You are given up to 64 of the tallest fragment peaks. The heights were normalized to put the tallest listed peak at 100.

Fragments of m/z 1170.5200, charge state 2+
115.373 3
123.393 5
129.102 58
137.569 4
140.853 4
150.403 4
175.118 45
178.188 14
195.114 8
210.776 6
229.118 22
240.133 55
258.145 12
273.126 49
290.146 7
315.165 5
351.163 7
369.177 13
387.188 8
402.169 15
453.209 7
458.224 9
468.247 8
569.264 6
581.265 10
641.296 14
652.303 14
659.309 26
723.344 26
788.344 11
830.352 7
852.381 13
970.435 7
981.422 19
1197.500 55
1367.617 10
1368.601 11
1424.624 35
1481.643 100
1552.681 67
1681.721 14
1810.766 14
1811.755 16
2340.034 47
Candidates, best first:
  [Acetyl]-MVEKEEAGGGISEEEAAQYDR | 0.99
Mods: acetylation on the N-terminus
Precursor error: +1.3 ppm
Neutral mass: 2339.025 Da
Residues whose order the peaks leave open: M1-V2, G10-I11, S12-E13
Assigned peaks: 175.12 [y1], 229.12 [internal VE], 240.13 [internal EK-H2O], 258.15 [internal EK], 273.13 [b2], 290.15 [y2], 315.17 [internal GGIS], 369.18 [internal EKE-H2O], 387.19 [internal EKE], 402.17 [b3], 453.21 [y3], 458.22 [internal KEEA], 581.27 [y4], 641.30 [b5-H2O], 652.30 [y5], 659.31 [b5], 723.34 [y6], 788.34 [b6], 852.38 [y7], 981.42 [y8], 1197.50 [y10], 1367.62 [y12], 1424.62 [y13], 1481.64 [y14], 1552.68 [y15], 1681.72 [y16], 1810.77 [y17], 1811.76 [y17 iso1], 2340.03 [precursor]

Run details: Peptides were generated by digestion with trypsin. Acquisition instrument: Orbitrap Fusion Lumos.